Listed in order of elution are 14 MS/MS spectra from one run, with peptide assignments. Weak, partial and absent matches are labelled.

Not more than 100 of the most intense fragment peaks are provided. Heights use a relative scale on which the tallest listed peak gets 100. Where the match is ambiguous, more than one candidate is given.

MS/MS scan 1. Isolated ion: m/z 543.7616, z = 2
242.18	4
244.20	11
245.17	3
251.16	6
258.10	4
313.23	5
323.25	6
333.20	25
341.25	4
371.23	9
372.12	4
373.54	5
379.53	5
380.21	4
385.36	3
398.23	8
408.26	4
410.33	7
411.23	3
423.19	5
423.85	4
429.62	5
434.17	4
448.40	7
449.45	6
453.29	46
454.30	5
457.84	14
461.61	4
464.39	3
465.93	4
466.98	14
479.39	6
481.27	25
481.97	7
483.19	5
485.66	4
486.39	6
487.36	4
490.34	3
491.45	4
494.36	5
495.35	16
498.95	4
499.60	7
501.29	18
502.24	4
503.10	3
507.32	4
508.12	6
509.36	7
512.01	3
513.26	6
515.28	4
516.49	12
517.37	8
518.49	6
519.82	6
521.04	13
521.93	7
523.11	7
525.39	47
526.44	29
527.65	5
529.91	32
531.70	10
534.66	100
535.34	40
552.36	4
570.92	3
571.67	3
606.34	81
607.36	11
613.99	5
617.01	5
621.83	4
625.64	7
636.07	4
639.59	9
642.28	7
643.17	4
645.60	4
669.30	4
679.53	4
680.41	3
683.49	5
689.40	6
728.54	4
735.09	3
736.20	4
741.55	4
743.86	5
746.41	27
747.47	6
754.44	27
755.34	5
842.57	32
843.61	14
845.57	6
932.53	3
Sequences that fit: none found

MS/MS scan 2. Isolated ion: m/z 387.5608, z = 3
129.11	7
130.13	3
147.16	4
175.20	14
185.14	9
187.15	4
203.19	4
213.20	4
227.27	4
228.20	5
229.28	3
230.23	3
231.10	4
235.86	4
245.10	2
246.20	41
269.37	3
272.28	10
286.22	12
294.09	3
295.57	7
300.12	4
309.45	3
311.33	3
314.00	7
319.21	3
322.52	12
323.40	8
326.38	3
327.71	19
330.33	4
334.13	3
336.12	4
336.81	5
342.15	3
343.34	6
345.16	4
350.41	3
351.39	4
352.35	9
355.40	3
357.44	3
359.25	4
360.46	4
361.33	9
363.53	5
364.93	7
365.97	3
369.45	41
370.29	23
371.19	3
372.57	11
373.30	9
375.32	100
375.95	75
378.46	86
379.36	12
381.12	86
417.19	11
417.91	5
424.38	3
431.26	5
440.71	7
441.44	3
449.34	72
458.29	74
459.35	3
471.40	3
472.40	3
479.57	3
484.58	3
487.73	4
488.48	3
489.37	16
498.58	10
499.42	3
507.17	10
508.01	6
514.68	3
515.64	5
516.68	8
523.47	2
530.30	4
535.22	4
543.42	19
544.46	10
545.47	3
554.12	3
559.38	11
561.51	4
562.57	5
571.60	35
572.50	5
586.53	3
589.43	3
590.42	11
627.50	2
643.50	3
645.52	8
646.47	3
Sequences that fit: unidentified

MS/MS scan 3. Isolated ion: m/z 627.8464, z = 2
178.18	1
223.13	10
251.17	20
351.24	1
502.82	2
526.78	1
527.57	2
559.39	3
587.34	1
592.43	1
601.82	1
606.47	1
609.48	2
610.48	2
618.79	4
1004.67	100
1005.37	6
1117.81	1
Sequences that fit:
#1 HIPMAIATSSVK - 0.90
Calculated monoisotopic mass: 1253.6802 Da; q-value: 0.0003
Peak identities: 223.13 is a2; 251.17 is b2; 502.82 is y10++; 559.39 is y11++; 618.79 is p-H2O++; 1004.67 is y10

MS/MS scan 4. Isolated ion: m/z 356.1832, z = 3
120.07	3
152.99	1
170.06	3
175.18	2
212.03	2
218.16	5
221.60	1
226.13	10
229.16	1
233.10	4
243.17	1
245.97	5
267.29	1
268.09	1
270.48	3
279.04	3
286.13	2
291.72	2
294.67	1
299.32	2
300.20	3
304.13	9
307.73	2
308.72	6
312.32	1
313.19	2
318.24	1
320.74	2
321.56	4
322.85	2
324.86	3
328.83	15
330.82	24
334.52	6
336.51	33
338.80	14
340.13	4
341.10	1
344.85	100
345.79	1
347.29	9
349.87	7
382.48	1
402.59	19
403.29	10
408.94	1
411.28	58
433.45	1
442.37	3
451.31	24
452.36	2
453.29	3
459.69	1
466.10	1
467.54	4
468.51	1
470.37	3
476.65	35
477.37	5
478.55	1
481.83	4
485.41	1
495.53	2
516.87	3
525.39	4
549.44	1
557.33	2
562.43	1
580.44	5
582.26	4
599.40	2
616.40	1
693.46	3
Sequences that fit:
#1 NMKLEFER - 0.99
Calculated monoisotopic mass: 1065.5277 Da; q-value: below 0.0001
Peak identities: 120.07 is immonium F; 218.16 is a2; 226.13 is y3++; 245.97 is b2; 304.13 is y2; 308.72 is b5++; 347.29 is y5++; 402.59 is y6-H2O++ or y6-NH3++; 411.28 is y6++; 451.31 is y3; 452.36 is y3 isotope; 476.65 is y7++; 580.44 is y4; 693.46 is y5

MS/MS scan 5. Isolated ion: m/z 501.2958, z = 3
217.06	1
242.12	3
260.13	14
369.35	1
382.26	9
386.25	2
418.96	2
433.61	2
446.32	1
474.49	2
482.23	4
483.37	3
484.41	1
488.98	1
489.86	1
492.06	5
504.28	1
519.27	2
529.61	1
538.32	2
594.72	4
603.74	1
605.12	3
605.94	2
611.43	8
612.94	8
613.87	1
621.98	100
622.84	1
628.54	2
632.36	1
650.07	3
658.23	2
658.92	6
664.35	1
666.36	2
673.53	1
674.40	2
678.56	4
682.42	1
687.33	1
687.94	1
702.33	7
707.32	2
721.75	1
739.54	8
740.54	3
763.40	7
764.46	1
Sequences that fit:
#1 RLVIEKPFGSDLK - 0.99
Calculated monoisotopic mass: 1500.8664 Da; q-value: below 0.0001
Peak identities: 260.13 is y2; 382.26 is y7++; 418.96 is b7++; 482.23 is b4; 611.43 is b5; 612.94 is b11-H2O++; 621.98 is b11++; 666.36 is y6; 678.56 is b12++; 739.54 is b6; 740.54 is b6 isotope; 763.40 is y7; 764.46 is y7 isotope

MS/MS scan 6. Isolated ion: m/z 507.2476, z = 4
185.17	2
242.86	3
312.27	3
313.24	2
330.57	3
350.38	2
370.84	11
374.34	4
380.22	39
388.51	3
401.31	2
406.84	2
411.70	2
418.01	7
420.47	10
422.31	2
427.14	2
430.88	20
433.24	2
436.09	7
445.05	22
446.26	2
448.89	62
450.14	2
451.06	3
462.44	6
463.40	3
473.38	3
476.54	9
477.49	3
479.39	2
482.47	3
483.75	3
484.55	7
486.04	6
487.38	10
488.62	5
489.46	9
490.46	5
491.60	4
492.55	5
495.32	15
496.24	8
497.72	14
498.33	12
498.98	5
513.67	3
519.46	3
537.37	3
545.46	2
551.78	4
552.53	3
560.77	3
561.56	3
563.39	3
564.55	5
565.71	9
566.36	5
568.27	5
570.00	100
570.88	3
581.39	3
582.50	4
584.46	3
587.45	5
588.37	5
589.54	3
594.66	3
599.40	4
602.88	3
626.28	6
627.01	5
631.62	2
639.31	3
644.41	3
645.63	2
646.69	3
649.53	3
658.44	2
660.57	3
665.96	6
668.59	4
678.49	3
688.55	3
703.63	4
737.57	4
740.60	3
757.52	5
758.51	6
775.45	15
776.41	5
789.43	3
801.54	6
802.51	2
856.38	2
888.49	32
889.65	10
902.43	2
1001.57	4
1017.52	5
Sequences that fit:
#1 VEHYDMIIEGVGTHPNSK - 0.99
Calculated monoisotopic mass: 2024.9626 Da; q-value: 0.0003
Peak identities: 370.84 is y7++; 380.22 is y11+++; 420.47 is y8++; 445.05 is b7++ or y4; 448.89 is y9++; 565.71 is b9++; 570.00 is y11++; 582.50 is y5; 644.41 is b5; 775.45 is b6; 776.41 is b6 isotope; 888.49 is b7; 889.65 is b7 isotope; 1001.57 is b8

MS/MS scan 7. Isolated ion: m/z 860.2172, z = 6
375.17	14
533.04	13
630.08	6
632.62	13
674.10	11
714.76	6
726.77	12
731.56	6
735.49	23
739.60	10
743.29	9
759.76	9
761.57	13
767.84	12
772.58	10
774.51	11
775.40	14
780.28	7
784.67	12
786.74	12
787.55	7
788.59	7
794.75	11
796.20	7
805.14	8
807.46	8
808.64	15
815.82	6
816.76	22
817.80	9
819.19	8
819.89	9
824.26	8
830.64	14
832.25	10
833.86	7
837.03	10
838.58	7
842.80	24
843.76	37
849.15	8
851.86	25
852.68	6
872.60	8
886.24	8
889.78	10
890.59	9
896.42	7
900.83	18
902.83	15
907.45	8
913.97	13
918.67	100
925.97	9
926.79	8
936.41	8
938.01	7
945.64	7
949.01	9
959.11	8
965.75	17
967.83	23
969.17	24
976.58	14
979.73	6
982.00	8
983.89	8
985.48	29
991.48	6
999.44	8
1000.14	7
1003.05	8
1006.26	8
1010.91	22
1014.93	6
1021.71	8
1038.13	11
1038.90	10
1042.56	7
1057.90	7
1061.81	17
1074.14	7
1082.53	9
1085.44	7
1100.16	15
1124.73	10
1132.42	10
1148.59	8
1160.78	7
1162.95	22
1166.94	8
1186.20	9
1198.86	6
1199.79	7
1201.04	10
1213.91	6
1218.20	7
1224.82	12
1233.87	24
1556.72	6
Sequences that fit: unassigned

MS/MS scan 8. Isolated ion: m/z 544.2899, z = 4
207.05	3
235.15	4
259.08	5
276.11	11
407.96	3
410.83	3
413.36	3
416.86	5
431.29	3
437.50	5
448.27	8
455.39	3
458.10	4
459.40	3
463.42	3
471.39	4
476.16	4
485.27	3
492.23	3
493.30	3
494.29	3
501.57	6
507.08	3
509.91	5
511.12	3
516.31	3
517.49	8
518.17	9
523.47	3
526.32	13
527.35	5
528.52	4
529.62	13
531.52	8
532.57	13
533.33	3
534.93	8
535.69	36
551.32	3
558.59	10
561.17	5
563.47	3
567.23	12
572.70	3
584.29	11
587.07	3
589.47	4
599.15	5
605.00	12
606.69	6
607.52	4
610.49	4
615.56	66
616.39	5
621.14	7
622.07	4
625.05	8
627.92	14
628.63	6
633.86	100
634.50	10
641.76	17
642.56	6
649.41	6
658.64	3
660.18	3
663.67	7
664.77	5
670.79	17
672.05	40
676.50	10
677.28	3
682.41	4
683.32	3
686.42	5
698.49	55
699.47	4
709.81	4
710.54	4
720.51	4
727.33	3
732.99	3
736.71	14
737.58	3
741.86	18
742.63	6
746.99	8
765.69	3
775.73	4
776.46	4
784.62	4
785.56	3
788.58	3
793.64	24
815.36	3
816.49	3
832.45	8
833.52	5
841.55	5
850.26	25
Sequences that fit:
#1 FQSLLNELNLEHHQPLNK - 0.99
Calculated monoisotopic mass: 2173.1280 Da; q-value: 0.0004
Peak identities: 276.11 is b2; 448.27 is a4 or y11+++; 471.39 is y4; 526.32 is b13+++; 529.62 is y13+++; 558.59 is y9++; 567.23 is y14+++; 605.00 is y15+++; 615.56 is y10++; 633.86 is y16+++; 672.05 is y11++; 676.50 is y17+++; 736.71 is y12++ or y6; 793.64 is y13++; 832.45 is b7; 833.52 is b7 isotope; 850.26 is y14++

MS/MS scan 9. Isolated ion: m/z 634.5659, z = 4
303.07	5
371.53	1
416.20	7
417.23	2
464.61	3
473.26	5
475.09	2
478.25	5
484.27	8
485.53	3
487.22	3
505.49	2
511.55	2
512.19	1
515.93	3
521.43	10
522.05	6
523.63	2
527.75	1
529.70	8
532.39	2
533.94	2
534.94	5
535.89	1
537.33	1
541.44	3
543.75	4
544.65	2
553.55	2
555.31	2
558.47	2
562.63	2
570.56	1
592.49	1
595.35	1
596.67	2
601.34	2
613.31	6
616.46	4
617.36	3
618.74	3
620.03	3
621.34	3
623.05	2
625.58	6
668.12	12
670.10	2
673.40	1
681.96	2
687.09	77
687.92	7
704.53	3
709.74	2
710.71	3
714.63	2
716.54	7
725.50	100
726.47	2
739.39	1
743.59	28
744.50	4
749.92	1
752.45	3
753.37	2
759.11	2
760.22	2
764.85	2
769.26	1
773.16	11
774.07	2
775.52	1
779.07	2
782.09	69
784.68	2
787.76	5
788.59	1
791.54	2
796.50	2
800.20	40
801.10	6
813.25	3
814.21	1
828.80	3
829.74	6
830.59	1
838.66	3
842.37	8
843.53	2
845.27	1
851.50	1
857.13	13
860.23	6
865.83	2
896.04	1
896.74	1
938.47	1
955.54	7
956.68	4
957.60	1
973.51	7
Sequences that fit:
#1 EKEMLNDLIDSNKGPFNDNTIK - 0.99
Calculated monoisotopic mass: 2534.2323 Da; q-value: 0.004
Peak identities: 484.27 is y13+++; 613.31 is b5-H2O; 668.12 is y12++; 725.50 is y13++; 773.16 is y14-H2O++; 782.09 is y14++

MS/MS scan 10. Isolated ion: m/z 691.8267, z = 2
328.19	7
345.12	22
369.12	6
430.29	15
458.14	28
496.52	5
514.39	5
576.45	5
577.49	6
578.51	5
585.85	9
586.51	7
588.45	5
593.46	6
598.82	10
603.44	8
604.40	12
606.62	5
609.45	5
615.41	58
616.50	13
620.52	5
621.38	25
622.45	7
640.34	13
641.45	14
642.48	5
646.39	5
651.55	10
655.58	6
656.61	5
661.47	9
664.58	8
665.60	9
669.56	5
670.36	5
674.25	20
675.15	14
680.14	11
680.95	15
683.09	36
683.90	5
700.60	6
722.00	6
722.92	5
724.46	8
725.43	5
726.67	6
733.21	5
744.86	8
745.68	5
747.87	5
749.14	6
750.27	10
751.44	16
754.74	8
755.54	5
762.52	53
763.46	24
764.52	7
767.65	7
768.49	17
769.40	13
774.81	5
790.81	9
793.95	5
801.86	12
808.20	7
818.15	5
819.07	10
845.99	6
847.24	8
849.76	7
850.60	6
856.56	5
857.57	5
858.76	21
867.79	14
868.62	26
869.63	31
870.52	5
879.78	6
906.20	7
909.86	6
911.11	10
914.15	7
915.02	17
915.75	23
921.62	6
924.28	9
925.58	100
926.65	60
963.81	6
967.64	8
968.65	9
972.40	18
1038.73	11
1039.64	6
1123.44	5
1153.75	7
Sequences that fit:
#1 DNDIYFPEELK - 0.99
Calculated monoisotopic mass: 1381.6402 Da; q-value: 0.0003
Peak identities: 328.19 is b3-NH3; 345.12 is b3; 430.29 is a4; 603.44 is b5-H2O; 604.40 is b5-NH3; 615.41 is y5; 616.50 is y5 isotope; 621.38 is b5; 622.45 is b5 isotope; 683.09 is p-H2O++; 751.44 is b6-NH3; 762.52 is y6; 763.46 is y6 isotope; 768.49 is b6; 925.58 is y7; 926.65 is y7 isotope; 1038.73 is y8; 1039.64 is y8 isotope; 1153.75 is y9

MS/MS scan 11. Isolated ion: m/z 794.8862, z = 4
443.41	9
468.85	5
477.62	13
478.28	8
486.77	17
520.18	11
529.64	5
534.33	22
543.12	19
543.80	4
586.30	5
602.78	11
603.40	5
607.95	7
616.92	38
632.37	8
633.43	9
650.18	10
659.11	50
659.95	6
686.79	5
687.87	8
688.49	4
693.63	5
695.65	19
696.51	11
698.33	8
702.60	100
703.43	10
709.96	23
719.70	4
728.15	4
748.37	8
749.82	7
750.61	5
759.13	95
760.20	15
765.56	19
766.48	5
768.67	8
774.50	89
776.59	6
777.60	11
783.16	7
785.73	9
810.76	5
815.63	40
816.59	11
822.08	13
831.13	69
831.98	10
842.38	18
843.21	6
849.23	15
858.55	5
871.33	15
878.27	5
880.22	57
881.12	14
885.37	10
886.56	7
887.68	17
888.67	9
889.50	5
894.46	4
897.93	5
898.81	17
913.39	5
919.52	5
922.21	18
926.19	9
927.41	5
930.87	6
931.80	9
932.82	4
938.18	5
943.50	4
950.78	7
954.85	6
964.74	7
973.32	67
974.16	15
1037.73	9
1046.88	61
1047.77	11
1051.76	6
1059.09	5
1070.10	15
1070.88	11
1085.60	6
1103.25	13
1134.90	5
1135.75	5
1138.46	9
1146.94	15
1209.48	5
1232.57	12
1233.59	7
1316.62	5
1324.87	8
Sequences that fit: unassigned

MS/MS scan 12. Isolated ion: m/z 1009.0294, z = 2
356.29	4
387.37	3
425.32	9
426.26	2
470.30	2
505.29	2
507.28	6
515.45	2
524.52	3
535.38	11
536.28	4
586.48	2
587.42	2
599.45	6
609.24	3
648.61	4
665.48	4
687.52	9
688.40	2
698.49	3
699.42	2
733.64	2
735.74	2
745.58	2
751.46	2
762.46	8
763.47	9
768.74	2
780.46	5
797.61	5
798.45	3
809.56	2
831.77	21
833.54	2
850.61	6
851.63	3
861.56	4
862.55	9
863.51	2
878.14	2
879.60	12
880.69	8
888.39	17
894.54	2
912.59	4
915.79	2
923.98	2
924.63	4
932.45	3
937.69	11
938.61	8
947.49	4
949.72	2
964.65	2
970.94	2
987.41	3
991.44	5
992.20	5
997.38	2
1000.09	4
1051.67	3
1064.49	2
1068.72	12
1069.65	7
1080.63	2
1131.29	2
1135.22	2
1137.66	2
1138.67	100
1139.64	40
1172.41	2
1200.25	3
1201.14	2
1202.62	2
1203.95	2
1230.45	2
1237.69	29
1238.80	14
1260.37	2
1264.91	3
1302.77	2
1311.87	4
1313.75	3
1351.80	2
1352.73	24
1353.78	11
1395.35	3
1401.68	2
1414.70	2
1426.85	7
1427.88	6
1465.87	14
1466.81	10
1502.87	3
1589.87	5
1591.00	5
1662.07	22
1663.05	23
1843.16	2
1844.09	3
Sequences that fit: unidentified

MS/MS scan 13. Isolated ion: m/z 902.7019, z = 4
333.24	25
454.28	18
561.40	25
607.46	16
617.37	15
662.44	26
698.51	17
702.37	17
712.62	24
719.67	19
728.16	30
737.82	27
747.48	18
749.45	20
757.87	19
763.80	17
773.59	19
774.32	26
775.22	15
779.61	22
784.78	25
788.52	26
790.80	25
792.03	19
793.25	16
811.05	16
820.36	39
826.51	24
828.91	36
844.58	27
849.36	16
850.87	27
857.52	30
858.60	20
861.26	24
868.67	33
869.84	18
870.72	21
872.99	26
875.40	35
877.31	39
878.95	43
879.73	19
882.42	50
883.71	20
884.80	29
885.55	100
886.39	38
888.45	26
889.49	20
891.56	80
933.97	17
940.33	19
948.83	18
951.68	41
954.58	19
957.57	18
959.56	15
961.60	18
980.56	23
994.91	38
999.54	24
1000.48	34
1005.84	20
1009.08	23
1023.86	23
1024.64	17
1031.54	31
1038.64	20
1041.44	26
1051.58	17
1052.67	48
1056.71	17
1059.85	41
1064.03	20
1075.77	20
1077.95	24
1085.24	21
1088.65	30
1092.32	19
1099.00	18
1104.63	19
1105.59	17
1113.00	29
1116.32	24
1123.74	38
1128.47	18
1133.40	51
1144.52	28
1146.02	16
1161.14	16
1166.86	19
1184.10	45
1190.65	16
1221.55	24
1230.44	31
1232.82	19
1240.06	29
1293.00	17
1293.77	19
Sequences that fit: no reliable match

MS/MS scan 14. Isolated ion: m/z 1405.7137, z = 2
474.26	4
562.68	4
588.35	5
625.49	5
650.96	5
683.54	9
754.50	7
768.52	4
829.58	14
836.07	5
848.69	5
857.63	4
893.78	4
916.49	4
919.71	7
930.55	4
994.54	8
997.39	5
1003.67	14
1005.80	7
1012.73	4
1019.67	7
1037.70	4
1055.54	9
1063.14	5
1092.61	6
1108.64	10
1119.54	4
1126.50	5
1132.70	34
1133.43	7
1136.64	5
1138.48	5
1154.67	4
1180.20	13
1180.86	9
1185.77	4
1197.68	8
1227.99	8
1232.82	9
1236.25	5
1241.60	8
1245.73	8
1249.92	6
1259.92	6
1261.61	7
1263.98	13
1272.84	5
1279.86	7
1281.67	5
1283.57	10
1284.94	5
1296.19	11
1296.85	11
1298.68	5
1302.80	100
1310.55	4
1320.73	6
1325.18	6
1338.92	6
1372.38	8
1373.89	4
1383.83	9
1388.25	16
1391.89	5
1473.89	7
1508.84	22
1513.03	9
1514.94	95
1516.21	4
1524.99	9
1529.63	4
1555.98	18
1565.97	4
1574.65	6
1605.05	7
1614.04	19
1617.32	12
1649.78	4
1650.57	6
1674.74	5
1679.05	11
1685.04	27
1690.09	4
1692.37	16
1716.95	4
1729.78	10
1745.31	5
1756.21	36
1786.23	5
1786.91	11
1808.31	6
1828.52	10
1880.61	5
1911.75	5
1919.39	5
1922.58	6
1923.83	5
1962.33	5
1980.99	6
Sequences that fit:
#1 VANYDNQSYAAVIVGLESSPEELITK - 0.99
Calculated monoisotopic mass: 2809.4022 Da; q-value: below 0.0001
Peak identities: 829.58 is y7; 916.49 is y8; 1003.67 is y9; 1055.54 is b9; 1108.64 is b10-H2O; 1126.50 is b10; 1132.70 is y10; 1197.68 is b11; 1245.73 is y11; 1263.98 is y23++; 1296.85 is b12; 1302.80 is y12; 1320.73 is y24++; 1383.83 is y13-H2O; 1391.89 is b13-H2O; 1508.84 is b14; 1514.94 is y14; 1565.97 is b15; 1614.04 is y15; 1679.05 is b16; 1685.04 is y16; 1756.21 is y17

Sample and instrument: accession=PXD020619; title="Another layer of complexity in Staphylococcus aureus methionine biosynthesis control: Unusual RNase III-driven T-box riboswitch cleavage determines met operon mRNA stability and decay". The specimen is from Staphylococcus aureus subsp. aureus str. Newman. Proteins were subjected to digestion with trypsin. Dissociation method: CID. MS2 resolution: low (0.5 m/z tolerance).